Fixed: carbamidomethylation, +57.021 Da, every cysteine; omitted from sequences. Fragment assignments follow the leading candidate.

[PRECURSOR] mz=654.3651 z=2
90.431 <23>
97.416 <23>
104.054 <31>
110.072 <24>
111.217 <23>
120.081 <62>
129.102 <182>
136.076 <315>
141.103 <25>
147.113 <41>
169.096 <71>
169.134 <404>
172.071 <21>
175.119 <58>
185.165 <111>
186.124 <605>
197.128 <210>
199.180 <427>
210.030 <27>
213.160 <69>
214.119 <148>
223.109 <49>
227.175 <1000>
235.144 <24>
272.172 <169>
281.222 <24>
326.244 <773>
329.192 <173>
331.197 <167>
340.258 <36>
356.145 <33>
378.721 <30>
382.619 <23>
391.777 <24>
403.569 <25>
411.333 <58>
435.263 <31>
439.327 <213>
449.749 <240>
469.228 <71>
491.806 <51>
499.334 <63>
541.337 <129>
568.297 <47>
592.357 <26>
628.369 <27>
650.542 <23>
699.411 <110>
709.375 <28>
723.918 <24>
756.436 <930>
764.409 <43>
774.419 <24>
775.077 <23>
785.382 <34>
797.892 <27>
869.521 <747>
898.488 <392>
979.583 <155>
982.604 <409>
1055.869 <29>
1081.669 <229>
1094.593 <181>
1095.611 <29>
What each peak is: 147.113 is y1, 331.197 is y3, 898.488 is y8, 449.749 is y8 2+, 214.119 is b2, 129.102 is y1-H2O, 186.124 is a2
Sequence: NVPVPEEIVPSK
Posterior probability: 0.90
Precursor mass error: +1.8 ppm | Explained intensity: 18% | Backbone bonds with an ion: 4 of 11 | Precursor neutral mass: 1306.716 Da | Order taken from the database: N1-V2, P3-V4, P5-V9, P10-S11

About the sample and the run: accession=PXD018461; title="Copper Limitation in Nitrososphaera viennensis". Source species: Nitrososphaera viennensis EN76. Conditions of this sample: strain: EN76; material: cells; treatment: copper limitation (TETA chelator); time: 13 days; extract: TRIzol protein extract. Proteolytic enzyme: trypsin. The experiment used Q Exactive Plus as its mass spectrometer. Fragment peaks have been charge-reduced to 1+ wherever their charge could be determined.